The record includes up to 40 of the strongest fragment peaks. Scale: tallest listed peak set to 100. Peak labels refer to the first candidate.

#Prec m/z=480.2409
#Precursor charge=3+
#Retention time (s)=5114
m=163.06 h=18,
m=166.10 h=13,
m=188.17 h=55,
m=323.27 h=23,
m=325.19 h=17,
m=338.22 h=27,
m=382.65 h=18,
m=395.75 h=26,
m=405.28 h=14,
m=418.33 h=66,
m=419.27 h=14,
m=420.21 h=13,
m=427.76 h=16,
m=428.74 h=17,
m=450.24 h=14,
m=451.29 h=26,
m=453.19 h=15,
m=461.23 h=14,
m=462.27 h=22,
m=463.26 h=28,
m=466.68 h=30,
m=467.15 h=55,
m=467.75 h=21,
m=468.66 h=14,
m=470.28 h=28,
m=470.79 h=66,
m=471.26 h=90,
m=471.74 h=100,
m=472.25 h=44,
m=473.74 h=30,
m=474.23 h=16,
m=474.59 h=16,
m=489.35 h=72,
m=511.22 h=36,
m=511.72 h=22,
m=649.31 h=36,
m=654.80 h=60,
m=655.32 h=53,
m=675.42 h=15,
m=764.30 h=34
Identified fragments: 489.35 [b2], 418.33 [b1], 649.31 [y5], 511.22 [y8 2+], 764.30 [y6], 395.75 [b4 2+], 382.65 [y6 2+], 325.19 [y5 2+], 453.19 [b5 2+], 675.42 [b3], 405.28 [y3], 419.27 [b1 13C], 461.23 [a2]
Match: [+304.2054]-IAWDDEETR, very strong, 99%
Chemical formula: C55[13C]7H95N16[15N]O22 | Calculated mass: 1437.7043 Da | Protein match: Propionyl-CoA carboxylase alpha chain, mitochondrial (PCCA, P05165) | Organism: Homo sapiens | Observed mass: 1437.701 Da

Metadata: Sample organism: Homo sapiens. Sample conditions: material: brain frontal lobe extract; clinical group: non-dementia postmortem; extract: streptavidin affinity capture eluate with biotinylated somatostatin peptide baits; mixed baits: SST28, SST14, SST14Δ7–10 control. Digestion of the proteins employed trypsin. Instrument and fragmentation method: Orbitrap Fusion ETD, CID. Fragment masses are of low resolution, good to about 0.5 m/z.